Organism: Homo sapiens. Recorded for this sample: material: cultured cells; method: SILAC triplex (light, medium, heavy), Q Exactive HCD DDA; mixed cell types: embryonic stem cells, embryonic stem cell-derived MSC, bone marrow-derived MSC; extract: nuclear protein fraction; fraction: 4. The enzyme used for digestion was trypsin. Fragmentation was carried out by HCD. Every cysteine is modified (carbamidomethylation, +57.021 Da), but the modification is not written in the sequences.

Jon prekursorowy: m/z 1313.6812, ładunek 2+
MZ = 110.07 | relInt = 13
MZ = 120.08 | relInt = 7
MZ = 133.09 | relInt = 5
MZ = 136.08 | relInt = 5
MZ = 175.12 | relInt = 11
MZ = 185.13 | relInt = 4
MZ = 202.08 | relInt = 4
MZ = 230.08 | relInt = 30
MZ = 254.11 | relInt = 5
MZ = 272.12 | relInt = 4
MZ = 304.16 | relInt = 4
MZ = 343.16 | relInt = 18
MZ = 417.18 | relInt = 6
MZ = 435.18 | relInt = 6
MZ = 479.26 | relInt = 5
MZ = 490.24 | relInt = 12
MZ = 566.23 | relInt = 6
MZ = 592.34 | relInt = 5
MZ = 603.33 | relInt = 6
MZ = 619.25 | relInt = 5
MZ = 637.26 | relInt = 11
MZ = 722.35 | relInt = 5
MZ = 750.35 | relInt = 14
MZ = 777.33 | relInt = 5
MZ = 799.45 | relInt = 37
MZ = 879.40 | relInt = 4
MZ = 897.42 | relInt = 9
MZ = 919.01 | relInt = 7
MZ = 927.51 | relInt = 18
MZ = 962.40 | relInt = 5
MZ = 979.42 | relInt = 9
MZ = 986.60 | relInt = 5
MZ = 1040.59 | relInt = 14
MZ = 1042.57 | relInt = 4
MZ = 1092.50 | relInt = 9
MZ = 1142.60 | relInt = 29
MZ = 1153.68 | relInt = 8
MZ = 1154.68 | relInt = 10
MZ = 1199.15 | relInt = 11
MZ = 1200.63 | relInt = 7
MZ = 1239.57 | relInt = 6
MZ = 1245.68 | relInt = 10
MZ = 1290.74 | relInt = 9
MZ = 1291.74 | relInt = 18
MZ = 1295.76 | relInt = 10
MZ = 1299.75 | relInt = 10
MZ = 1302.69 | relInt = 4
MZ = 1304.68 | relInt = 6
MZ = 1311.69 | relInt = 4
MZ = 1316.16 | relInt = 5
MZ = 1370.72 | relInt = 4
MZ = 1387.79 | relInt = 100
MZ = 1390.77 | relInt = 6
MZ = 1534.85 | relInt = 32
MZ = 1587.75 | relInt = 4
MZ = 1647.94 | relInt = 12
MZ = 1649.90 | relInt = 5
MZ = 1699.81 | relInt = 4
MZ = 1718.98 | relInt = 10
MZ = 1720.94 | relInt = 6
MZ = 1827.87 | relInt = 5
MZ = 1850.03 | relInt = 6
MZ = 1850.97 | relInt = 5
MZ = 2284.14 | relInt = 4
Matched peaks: {"H immonium": 110.07, "F immonium": 120.08, "Y immonium": 136.08, "y1": 175.12, "internal AL": 185.13, "a2": 202.08, "b2": 230.08, "internal PSS-18": 254.11, "internal PSS": 272.12, "y2": 304.16, "b3": 343.16, "internal PSSY": 435.18, "y3": 490.24, "internal PSSYM": 566.23, "y4": 603.33, "internal PSSYMA": 637.26, "b7": 777.33, "y6": 799.45, "y7": 927.51, "b9-17": 962.40, "b9": 979.42, "y8": 1040.59, "b10": 1092.50, "y19(2+)": 1142.60, "y9": 1153.68, "y9+i": 1154.68, "y20(2+)": 1199.15, "b11": 1239.57, "y10": 1290.74, "prec-18(2+)": 1304.68, "y11": 1387.79, "y12": 1534.85, "y13": 1647.94, "y14": 1718.98, "y15": 1850.03}
Interpretation: NDIPSSYMALFPHLLQPVLWER, high, 99%
PTMs: none
Monoisotopic mass: 2625.3414 Da
Error: +2.5 ppm
Share of listed intensity explained: 73%
Cleavages seen: 16 of 21